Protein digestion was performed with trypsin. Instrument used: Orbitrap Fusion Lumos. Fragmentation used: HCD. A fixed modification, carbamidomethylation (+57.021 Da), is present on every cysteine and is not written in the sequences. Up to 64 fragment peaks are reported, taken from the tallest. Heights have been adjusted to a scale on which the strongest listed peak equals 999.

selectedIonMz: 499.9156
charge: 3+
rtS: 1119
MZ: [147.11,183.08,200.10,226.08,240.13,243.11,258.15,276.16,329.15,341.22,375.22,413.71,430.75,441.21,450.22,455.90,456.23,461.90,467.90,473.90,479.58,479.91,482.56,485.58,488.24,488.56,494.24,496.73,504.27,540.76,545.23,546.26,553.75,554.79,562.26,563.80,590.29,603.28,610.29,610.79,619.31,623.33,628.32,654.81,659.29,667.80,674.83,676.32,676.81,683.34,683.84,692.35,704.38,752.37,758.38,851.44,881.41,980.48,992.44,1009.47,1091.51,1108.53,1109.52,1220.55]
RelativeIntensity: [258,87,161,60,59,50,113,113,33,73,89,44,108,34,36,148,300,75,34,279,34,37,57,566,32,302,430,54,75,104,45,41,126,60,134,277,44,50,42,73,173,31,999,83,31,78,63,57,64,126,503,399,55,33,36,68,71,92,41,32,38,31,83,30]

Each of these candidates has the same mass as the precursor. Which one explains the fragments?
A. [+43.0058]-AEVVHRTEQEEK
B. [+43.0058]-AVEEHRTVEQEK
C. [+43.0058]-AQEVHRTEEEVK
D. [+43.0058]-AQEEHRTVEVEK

(D)

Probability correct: 85%
Fragment assignments: 147.11 (y1) | 226.08 (b2-NH3) | 243.11 (b2) | 258.15 (y2-H2O) | 276.16 (y2) | 375.22 (y3) | 430.75 (y7^2) | 461.90 (y11^3) | 494.24 (p-NH3^3) | 504.27 (y4) | 553.75 (b9-NH3^2) | 554.79 (y9-H2O^2) | 562.26 (b9^2) | 563.80 (y9^2) | 603.28 (b10-NH3^2) | 619.31 (y10-H2O^2) | 628.32 (y10^2) | 667.80 (b11-NH3^2) | 676.32 (b11^2) | 676.81 (b11^2 iso1) | 683.34 (y11-H2O^2) | 683.84 (y11-NH3^2) | 692.35 (y11^2) | 704.38 (y6)